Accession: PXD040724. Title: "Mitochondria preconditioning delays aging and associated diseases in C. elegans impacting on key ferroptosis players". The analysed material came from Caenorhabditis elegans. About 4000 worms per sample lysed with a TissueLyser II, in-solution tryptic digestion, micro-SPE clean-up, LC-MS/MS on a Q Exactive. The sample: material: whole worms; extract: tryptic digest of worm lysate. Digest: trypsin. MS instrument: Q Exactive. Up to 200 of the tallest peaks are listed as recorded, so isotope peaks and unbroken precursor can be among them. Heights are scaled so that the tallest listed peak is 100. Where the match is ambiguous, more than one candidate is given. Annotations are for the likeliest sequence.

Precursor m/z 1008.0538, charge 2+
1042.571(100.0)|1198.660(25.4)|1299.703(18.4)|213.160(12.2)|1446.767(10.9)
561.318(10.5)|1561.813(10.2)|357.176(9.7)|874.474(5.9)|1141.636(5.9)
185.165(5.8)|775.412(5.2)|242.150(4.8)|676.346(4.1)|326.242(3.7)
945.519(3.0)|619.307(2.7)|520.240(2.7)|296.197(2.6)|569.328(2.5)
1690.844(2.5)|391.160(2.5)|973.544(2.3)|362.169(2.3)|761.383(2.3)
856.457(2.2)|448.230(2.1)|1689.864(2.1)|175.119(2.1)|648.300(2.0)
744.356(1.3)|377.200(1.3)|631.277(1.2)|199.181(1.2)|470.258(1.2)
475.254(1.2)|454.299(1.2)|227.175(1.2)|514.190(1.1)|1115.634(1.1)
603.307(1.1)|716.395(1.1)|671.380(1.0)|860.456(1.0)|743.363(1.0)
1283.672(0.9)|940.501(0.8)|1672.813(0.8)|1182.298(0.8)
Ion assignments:
y1 +R	175.119
y3 +AM	377.200
y4 +A	448.230
y5 +L	561.318
y6 +D	676.346
y7 +V	775.412
y9 +AV	945.519
y10 +P	1042.571
y12 +GV	1198.660
y13 +T	1299.703
y14 +F	1446.767
y15 +D	1561.813
y16 +Q	1689.864
b2 +VI	213.160
b3 +L	326.242
b4 +Q	454.299
b5 +D	569.328
b6 +F	716.395
b8 +TG	874.474
b9 +V	973.544
b11 +PA	1141.636
y16-NH3	1672.813
b8-H2O	856.457
a2	185.165
internal-IL-CO	199.181
internal-IL	227.175
internal-LQ	242.150
internal-LQD	357.176
internal-QDF	391.160
internal-ILQD	470.258
Rank 1: VILQDFTGVPAVVDLAAMR
Assignment confidence: 0.99
PTMs: none | Molecular formula: C91H151N23O26S | Precursor error: +0.5 ppm | Backbone bonds with an ion: 16 of 18 | Protein: Cytoplasmic aconitate hydratase (aco-1, Q23500) | Organism: Caenorhabditis elegans | Order not shown by the fragments: V1-I2, A17-M18